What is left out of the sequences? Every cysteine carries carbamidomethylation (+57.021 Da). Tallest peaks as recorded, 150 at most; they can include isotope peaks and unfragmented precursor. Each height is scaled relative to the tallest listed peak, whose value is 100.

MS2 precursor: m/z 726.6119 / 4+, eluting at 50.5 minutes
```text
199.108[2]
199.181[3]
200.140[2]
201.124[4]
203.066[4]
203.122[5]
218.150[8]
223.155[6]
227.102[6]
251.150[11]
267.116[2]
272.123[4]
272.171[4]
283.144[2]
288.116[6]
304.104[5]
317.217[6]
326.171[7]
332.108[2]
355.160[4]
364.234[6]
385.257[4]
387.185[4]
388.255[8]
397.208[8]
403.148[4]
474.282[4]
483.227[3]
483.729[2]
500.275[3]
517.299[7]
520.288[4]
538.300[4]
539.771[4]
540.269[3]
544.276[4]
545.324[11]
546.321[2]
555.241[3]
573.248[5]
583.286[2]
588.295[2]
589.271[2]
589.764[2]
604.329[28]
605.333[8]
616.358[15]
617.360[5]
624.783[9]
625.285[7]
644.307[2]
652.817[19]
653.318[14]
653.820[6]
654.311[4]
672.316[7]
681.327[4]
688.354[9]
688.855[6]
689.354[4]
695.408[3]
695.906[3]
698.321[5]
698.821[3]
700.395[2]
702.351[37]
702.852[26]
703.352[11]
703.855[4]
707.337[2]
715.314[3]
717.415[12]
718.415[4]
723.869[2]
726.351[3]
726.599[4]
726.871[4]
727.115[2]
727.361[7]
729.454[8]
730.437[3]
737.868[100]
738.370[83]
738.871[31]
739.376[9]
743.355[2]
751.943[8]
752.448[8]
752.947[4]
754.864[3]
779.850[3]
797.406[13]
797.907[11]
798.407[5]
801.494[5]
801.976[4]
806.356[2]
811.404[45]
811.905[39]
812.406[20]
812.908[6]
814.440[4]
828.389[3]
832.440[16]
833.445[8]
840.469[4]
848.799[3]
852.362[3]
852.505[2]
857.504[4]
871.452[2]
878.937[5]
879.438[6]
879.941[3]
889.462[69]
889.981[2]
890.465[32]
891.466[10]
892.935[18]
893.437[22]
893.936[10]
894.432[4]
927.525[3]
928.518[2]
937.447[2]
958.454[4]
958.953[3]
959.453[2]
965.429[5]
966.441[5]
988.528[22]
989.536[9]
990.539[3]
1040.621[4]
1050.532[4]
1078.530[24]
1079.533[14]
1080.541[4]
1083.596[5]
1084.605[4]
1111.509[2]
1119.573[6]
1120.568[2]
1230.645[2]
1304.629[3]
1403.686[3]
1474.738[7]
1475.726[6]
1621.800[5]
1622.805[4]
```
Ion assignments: 218.150 y2+, 317.217 y3+, 388.255 y4+, 517.299 y5+, 604.329 y6+, 717.415 y7+, 832.440 y8+, 889.462 y9+, 988.528 y10+, 1119.573 y11+, 364.234 b3+, 828.389 b7+, 483.227 b8++, 1078.530 b9+, 539.771 b9++, 588.295 b10++, 1304.629 b11+, 652.817 b11++, 1403.686 b12+, 702.351 b12++, 1474.738 b13+, 737.868 b13++, 1621.800 b14+, 811.404 b14++, 892.935 b15++, 958.454 b16++, 200.140 y2-H2O+, 201.124 y2-NH3+, 500.275 y5-NH3+, 871.452 y9-H2O+, 199.181 a2+, 1050.532 a9+, 199.108 internal-PE-CO, 223.155 internal-LH-CO, 227.102 internal-PE, 251.150 internal-LH, 272.123 internal-VGD, 288.116 internal-SEA, 326.171 internal-PEV, 387.185 internal-SEAV, 397.208 internal-PEVA, 544.276 internal-PEVAF, 707.337 internal-PEVAFY, 483.729 b8++ M+1, 540.269 b9++ M+1, 605.333 y6+ M+1, 653.318 b11++ M+1, 653.820 b11++ M+2, 702.852 b12++ M+1, 703.352 b12++ M+2, 703.855 b12++ M+3, 718.415 y7+ M+1, 738.370 b13++ M+1, 738.871 b13++ M+2, 739.376 b13++ M+3, 811.905 b14++ M+1, 812.406 b14++ M+2, 812.908 b14++ M+3, 833.445 y8+ M+1, 890.465 y9+ M+1, 891.466 y9+ M+2, 893.437 b15++ M+1, 893.936 b15++ M+2, 894.432 b15++ M+3, 958.953 b16++ M+1, 959.453 b16++ M+2, 989.536 y10+ M+1, 990.539 y10+ M+2, 1079.533 b9+ M+1, 1080.541 b9+ M+2, 1120.568 y11+ M+1, 1622.805 b14+ M+1
Best candidate: ILHGEYDHLPEVAFYMVGDISEAVAK, probability 99%
Chemical formula: C133H199N31O40S | Explained intensity: 73% | Cleavages seen: 19 of 25 | Observed mass: 2902.418 Da | Order not shown by the fragments: I1-H3, G4-D7, A25-K26

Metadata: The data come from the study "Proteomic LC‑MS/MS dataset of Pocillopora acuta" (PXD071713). The sample was taken from Pocillopora acuta. The study asks which coral proteins change at the onset of metamorphosis, from swimming planula to the metamorphosis-committed settler (stage 4). Pools of larvae from distinct brooding Pocillopora acuta parent colonies were sampled at both stages to consider maternal carry-over effects. Proteins were digested with trypsin. Precursors were fragmented using HCD; instrument: Q Exactive HF.